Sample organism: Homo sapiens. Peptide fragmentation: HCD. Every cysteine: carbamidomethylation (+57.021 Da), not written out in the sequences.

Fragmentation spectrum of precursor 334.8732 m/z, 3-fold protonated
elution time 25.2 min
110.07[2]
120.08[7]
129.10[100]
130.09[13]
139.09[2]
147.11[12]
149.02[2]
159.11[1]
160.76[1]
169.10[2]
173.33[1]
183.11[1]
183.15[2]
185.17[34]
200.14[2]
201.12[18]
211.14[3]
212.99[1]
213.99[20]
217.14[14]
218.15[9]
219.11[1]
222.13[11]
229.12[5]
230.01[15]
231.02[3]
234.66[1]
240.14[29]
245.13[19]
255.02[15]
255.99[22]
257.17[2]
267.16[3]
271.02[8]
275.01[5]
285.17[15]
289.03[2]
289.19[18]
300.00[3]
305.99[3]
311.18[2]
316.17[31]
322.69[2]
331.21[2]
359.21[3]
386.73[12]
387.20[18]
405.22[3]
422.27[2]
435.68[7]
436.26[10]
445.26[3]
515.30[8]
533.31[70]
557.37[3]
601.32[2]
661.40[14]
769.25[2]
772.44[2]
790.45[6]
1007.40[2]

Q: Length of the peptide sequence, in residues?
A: It contains 9 residues.

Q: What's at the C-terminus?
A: Lysine, K.

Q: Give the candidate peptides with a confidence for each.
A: {"LVEKPFAAK": "99%"}

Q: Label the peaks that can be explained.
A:
129.10 y1-H2O
533.31 y5
185.17 a2
316.17 int(PFA)
289.19 y3
387.20 int(PFAA)
201.12 y2-NH3
661.40 y6
130.09 y1-NH3
147.11 y1
386.73 y7-H2O^2
436.26 y4
218.15 y2
120.08 imm F
790.45 y7
445.26 y8^2
267.16 y5^2
322.69 y6-NH3^2
331.21 y6^2
772.44 y7-H2O
200.14 y2-H2O

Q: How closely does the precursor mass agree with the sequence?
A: Since the calculated m/z is 334.8709, the error works out to +6.8 ppm.

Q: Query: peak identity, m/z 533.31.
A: m/z 533.31 represents y5, namely the last 5 residues (PFAAK), charge 1+.

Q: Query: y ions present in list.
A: y1, y2, y3, y4, y5, y6, y7 and y8.